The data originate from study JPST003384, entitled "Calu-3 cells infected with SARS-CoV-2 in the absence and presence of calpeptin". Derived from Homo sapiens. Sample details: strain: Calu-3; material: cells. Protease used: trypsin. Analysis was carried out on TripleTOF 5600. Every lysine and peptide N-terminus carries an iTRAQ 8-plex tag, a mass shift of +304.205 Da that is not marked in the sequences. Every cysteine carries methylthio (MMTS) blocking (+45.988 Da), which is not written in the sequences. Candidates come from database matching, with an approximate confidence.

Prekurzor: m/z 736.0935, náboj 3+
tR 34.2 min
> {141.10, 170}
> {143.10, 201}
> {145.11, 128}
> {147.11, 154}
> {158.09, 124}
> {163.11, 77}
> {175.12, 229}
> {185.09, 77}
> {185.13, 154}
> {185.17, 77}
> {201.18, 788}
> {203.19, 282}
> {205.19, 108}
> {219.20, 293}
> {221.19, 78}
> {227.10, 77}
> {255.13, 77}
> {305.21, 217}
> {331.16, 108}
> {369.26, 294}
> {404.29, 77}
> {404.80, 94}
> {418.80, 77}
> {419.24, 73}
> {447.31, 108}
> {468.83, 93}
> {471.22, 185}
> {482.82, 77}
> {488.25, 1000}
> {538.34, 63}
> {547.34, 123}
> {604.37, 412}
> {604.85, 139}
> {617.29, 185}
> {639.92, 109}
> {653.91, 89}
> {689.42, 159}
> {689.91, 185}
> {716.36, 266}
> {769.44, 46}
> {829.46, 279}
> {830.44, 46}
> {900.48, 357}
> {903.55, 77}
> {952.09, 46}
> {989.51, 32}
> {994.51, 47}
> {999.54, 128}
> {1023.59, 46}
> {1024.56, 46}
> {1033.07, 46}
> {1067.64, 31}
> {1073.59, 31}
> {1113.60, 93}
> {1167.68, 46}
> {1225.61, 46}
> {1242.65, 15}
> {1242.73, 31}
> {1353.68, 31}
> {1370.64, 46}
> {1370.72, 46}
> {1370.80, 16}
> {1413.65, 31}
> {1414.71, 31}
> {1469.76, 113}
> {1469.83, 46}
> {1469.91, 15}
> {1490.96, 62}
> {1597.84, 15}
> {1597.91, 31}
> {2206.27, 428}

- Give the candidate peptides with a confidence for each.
  KVGAENVAIVEPSER
Match probability: 99%

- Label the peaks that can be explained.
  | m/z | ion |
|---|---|
| 488.25 | y4 |
| 2206.27 | precursor |
| 604.37 | b6(2+) |
| 900.48 | y8 |
| 369.26 | b1(2+) |
| 716.36 | y6 |
| 175.12 | y1 |
| 617.29 | y5 |
| 471.22 | y4-NH3 |
| 689.42 | b8(2+) |
| 185.13 | internal-AI |
| 999.54 | y9 |
| 547.34 | b5(2+) |
| 1469.76 | y14 |
| 447.31 | b3(2+) |
| 1113.60 | y10 |
| 653.91 | b7(2+) |
| 185.09 | internal-PS |
| 227.10 | internal-EP |
| 418.80 | b2(2+) |
| 482.82 | b4(2+) |
| 538.34 | b5-H2O(2+) |
| 1225.61 | y11-NH3 |
| 1353.68 | y13-NH3 |
| 1242.65 | y11 |

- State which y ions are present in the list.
  y1, y4, y5, y6, y8, y9, y10, y11 and y14.